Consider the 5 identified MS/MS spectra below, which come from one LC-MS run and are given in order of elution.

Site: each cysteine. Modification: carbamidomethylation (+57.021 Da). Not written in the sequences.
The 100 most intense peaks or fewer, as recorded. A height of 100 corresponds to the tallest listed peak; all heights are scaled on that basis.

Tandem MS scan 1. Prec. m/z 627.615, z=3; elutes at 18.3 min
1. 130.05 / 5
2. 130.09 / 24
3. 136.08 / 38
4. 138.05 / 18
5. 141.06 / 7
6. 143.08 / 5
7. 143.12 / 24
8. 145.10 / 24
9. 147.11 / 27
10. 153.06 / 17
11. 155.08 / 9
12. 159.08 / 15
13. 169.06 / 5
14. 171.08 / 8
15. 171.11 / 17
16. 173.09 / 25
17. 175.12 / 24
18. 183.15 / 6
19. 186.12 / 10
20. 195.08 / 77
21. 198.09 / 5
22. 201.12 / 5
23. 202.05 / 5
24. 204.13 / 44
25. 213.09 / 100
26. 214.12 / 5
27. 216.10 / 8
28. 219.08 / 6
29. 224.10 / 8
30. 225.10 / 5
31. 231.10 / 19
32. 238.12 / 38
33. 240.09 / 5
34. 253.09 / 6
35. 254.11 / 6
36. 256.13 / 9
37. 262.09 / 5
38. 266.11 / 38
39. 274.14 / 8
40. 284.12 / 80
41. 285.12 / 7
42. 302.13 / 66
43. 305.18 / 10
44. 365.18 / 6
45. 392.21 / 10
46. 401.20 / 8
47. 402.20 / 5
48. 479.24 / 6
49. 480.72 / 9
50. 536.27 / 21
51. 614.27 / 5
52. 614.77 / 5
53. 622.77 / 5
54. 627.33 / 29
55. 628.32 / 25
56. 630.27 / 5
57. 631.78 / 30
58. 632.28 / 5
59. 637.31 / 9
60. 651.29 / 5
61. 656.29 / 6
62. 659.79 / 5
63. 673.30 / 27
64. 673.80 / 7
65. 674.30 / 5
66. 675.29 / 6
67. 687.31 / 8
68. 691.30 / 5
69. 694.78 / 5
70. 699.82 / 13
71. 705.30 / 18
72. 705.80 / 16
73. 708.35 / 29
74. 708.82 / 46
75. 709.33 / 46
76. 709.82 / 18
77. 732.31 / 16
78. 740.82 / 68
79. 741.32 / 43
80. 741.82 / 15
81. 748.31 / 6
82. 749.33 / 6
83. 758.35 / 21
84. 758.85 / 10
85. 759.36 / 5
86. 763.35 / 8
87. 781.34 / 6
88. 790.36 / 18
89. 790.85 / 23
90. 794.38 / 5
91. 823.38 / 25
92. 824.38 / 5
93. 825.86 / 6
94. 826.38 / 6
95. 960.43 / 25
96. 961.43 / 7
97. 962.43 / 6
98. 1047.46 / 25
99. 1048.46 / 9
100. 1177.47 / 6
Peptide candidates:
1) [Acetyl]-STAVAM[Oxidation]NTSHDATGSSTGK (very high)
Mods: acetylation on the N-terminus and oxidation on M6
Chemical formula: C73H121N23O33S
Source protein: Uncharacterized protein (PTTT1_LOCUS20218, A0A8J9SKV2)
Neutral mass: 1879.823 Da
Labelled peaks: 130.05 b1, 130.09 y1-NH3, 141.06 internal-TG-H2O, 143.12 internal-AV-CO, 145.10 internal-TA-CO, 147.11 y1, 155.08 internal-TA-H2O, 159.08 internal-TG, 171.11 internal-AV, 173.09 internal-TA, 186.12 y2-H2O, 198.09 internal-NT-H2O, 204.13 y2, 213.09 b2-H2O, 216.10 internal-NT, 219.08 internal-AM[Oxidation], 225.10 internal-SH, 231.10 b2, 253.09 internal-HD, 262.09 internal-M[Oxidation]N, 274.14 a3, 284.12 b3-H2O, 285.12 b3-H2O isotope, 302.13 b3, 305.18 y3, 392.21 y4, 401.20 b4, 479.24 y5, 480.72 y10²⁺, 536.27 y6, 631.78 y13²⁺, 632.28 y13²⁺ isotope, 637.31 y7, 673.30 y14-CH4SO²⁺, 673.80 y14-CH4SO²⁺ isotope, 674.30 y14-CH4SO²⁺ 2nd isotope, 705.30 y14²⁺, 705.80 y14²⁺ isotope, 708.35 y8, 708.82 y15-CH4SO²⁺, 709.33 y15-CH4SO²⁺ isotope, 709.82 y15-CH4SO²⁺ 2nd isotope, 732.31 y15-NH3²⁺, 740.82 y15²⁺, 741.32 y15²⁺ isotope, 741.82 y15²⁺ 2nd isotope, 758.35 y16-CH4SO²⁺, 758.85 y16-CH4SO²⁺ isotope, 759.36 y16-CH4SO²⁺ 2nd isotope, 781.34 y16-H2O²⁺, 790.36 y16²⁺, 823.38 y9, 824.38 y9 isotope, 825.86 y17²⁺, 960.43 y10, 961.43 y10 isotope, 962.43 y10 2nd isotope, 1047.46 y11

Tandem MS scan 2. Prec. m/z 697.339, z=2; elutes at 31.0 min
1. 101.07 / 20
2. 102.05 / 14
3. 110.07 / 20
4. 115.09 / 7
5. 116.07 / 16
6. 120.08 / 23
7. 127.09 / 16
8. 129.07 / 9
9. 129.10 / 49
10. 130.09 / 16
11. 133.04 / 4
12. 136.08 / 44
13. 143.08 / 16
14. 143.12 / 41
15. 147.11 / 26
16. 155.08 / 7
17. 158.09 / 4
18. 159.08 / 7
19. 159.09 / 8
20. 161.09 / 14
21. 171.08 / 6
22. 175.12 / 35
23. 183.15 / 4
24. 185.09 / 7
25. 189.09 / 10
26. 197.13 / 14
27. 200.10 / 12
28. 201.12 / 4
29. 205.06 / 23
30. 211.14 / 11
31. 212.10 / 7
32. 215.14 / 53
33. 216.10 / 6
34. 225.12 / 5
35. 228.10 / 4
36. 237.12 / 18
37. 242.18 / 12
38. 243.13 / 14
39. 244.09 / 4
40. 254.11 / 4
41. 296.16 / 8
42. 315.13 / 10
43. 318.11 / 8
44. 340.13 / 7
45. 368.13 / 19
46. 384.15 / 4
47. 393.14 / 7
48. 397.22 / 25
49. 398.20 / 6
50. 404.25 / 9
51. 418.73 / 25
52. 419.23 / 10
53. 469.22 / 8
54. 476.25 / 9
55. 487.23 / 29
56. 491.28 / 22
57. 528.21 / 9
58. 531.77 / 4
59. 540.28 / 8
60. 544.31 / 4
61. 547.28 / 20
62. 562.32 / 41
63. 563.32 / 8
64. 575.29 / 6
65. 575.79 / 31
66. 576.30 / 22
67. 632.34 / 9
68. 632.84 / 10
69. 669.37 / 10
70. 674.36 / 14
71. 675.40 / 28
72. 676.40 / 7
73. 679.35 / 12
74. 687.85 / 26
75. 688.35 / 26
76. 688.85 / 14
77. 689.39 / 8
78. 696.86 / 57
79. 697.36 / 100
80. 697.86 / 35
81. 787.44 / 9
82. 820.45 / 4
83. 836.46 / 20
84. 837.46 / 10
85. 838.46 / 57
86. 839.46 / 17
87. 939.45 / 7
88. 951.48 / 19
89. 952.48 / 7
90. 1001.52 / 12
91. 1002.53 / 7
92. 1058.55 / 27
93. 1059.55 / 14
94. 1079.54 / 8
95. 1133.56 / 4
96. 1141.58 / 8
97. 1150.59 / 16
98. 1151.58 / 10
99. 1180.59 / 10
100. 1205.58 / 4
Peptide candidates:
1) STM[Oxidation]GYYIASGTVK (very high)
Mods: oxidation on M3
Chemical formula: C61H96N14O21S
Source protein: proteasome endopeptidase complex (PTTT1_LOCUS38159, A0A8J9X507)
Neutral mass: 1392.663 Da
Labelled peaks: 129.10 y1-H2O, 130.09 y1-NH3, 136.08 Imm-Y, 147.11 y1, 161.09 a2, 171.08 b2-H2O, 189.09 b2, 216.10 internal-ASG, 318.11 b3-H2O, 368.13 internal-M[Oxidation]GY, 384.15 internal-GYY, 393.14 b4, 404.25 y4, 491.28 y5, 544.31 y6-H2O, 562.32 y6, 563.32 y6 isotope, 675.40 y7, 676.40 y7 isotope, 820.45 y8-H2O, 838.46 y8, 839.46 y8 isotope, 1001.52 y9, 1002.53 y9 isotope, 1058.55 y10, 1059.55 y10 isotope, 1141.58 y11-CH4SO, 1205.58 y11

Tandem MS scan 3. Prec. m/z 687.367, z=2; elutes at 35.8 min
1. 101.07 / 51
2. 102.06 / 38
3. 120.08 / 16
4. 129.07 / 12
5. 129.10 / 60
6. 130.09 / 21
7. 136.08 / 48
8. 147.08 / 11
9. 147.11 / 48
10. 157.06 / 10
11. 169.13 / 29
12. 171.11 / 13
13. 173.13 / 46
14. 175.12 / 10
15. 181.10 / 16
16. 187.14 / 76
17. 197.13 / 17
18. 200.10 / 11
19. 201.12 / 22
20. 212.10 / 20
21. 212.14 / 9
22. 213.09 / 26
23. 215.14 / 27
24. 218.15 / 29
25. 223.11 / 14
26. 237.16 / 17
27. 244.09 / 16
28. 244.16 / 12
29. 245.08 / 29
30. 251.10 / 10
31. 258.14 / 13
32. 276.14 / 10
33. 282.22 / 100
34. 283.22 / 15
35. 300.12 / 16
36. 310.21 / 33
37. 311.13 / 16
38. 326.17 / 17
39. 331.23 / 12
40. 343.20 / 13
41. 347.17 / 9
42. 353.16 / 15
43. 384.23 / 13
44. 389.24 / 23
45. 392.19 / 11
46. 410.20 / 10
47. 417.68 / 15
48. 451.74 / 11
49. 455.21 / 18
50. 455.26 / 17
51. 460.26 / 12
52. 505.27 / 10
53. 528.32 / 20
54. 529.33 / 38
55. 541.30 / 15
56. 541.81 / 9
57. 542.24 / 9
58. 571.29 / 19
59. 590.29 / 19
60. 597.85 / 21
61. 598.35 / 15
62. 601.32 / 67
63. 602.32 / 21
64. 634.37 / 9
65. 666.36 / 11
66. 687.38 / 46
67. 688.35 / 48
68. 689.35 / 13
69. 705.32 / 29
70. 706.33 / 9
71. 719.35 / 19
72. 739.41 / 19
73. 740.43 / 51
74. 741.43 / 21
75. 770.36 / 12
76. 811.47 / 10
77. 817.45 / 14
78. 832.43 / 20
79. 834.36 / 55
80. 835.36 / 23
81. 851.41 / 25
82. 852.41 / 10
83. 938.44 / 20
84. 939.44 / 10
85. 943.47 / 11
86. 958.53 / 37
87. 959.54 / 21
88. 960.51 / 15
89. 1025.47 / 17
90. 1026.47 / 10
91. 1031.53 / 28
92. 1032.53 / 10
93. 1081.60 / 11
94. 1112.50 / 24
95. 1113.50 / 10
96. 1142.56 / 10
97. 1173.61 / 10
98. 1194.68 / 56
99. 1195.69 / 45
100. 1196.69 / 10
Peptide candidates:
1) TLQAQLNDETLK (very high)
Mods: none
Chemical formula: C58H100N16O22
Source protein: ATP synthase subunit delta, chloroplastic (atpD, A0T0F0)
Neutral mass: 1372.719 Da
Labelled peaks: 101.07 Imm-Q, 102.06 Imm-E, 129.10 y1-H2O, 130.09 y1-NH3, 147.11 y1, 187.14 a2, 197.13 b2-H2O, 215.14 b2, 326.17 b3-NH3, 343.20 b3, 571.29 y10-H2O²⁺, 719.35 y6, 832.43 y7, 943.47 y8-NH3, 1031.53 y9, 1032.53 y9 isotope, 1142.56 y10-NH3
Likely co-fragmented peptide: M[Oxidation]KASGVDELSSSYSPDLEK [z=3] - 276.14 b2, 347.17 b3, 389.24 y3, 590.29 b6, 601.32 y5, 688.35 y6, 705.32 b7, 834.36 b8, 851.41 y7, 938.44 y8, 1025.47 y9, 1112.50 y10

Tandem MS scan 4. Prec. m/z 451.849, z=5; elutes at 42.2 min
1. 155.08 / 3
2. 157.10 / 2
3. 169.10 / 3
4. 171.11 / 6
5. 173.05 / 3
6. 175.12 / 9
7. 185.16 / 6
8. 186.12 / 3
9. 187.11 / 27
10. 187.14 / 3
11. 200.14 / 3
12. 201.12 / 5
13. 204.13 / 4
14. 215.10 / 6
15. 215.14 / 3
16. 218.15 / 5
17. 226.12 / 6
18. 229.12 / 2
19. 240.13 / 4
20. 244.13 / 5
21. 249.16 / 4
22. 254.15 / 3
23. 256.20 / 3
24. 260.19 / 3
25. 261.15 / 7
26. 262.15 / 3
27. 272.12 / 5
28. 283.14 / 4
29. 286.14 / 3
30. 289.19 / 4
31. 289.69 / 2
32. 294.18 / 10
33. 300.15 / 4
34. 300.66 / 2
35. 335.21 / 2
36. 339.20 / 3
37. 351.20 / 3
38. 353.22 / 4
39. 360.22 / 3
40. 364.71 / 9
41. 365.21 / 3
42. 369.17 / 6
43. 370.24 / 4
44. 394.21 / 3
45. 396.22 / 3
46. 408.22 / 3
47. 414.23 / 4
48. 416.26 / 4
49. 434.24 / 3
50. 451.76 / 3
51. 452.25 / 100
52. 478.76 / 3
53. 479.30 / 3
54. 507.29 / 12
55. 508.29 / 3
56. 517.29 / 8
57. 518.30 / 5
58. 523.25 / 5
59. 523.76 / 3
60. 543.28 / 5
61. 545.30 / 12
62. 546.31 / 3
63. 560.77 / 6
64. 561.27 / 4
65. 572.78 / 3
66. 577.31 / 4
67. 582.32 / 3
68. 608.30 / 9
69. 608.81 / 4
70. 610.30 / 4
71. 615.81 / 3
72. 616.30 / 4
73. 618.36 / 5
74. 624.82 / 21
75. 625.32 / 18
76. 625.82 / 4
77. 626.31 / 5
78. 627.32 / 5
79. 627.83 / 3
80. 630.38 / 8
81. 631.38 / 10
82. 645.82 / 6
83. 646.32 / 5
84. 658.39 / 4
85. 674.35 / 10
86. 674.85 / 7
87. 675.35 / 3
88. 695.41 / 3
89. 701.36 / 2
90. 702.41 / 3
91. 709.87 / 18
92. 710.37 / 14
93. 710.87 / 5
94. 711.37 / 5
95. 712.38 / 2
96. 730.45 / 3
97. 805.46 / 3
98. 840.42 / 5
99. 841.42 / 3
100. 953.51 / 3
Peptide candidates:
1) QKLPGVDVAVYELDRRPDGK (high)
Mods: none
Chemical formula: C99H163N29O31
Source protein: Glutaredoxin (GLRX1, B7GDY5)
Neutral mass: 2254.209 Da
Labelled peaks: 186.12 y2-H2O, 187.11 y2-NH3, 204.13 y2, 240.13 b2-NH3, 254.15 b5-NH3²⁺, 272.12 internal-GVD, 286.14 internal-DVA, 353.22 b3-NH3, 364.71 y6²⁺, 365.21 y6²⁺ isotope, 369.17 internal-PGVD, 370.24 b3, 478.76 y8²⁺, 507.29 b5-NH3, 508.29 b5-NH3 isotope, 543.28 y9²⁺, 577.31 b11-NH3²⁺, 615.81 y10-H2O²⁺, 616.30 y10-NH3²⁺, 624.82 y10²⁺, 625.32 y10²⁺ isotope, 625.82 y10²⁺ 2nd isotope, 674.35 y11²⁺, 674.85 y11²⁺ isotope, 675.35 y11²⁺ 2nd isotope, 701.36 y12-NH3²⁺, 709.87 y12²⁺, 710.37 y12²⁺ isotope, 710.87 y12²⁺ 2nd isotope, 711.37 y12²⁺ 3rd isotope

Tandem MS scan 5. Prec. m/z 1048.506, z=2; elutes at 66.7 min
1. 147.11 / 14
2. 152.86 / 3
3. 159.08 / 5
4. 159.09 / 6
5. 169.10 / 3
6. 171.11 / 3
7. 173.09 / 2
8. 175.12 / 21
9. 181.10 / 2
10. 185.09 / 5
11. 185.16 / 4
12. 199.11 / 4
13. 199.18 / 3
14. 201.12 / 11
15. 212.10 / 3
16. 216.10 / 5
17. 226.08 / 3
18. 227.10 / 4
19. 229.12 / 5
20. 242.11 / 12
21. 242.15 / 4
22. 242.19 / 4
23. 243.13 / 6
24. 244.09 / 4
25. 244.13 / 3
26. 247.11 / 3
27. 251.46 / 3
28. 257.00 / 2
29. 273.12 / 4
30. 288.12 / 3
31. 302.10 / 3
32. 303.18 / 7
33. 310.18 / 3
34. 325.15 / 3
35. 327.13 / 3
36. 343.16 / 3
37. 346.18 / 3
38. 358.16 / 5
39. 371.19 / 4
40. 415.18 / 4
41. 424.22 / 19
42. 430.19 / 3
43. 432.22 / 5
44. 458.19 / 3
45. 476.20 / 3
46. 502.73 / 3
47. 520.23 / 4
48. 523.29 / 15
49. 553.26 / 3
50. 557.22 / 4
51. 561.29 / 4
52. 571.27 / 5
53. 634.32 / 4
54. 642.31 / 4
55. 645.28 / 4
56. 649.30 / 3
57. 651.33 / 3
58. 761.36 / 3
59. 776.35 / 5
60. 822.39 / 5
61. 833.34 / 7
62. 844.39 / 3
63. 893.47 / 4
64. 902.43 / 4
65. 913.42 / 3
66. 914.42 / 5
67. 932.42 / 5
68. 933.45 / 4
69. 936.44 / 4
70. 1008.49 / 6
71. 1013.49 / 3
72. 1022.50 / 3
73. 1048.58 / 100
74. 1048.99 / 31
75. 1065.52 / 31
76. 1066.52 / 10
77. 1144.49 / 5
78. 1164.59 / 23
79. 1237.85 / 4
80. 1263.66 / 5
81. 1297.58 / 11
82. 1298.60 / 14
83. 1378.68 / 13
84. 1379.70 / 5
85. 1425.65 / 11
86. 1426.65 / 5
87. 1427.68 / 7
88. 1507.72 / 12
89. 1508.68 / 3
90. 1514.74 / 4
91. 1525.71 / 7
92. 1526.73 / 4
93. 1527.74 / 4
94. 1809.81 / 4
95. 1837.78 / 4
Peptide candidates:
1) TSATDLEDVVGDELQVNYK (very high)
Mods: none
Chemical formula: C89H142N22O36
Source protein: CID domain-containing protein (PHATR_46847, B5Y3Y9)
Neutral mass: 2094.997 Da
Labelled peaks: 147.11 y1, 242.11 b3-H2O, 288.12 internal-ATD, 302.10 internal-GDE, 310.18 y2, 343.16 b4-H2O, 358.16 internal-DLE, 371.19 internal-ELQ, 415.18 internal-GDEL, 424.22 y3, 458.19 b5-H2O, 476.20 b5, 523.29 y4, 571.27 b6-H2O, 634.32 y5-NH3, 833.34 b8, 893.47 y7, 914.42 b9-H2O, 932.42 b9, 1008.49 y8, 1013.49 b10-H2O, 1065.52 y9, 1066.52 y9 isotope, 1164.59 y10, 1263.66 y11, 1378.68 y12, 1507.72 y13

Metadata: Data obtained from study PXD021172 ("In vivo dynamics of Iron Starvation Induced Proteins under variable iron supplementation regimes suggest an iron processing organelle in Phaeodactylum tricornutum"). The sample material stems from Phaeodactylum tricornutum. Recorded for this sample: material: cells. For digestion, trypsin was used. Spectrometer: Q Exactive Plus.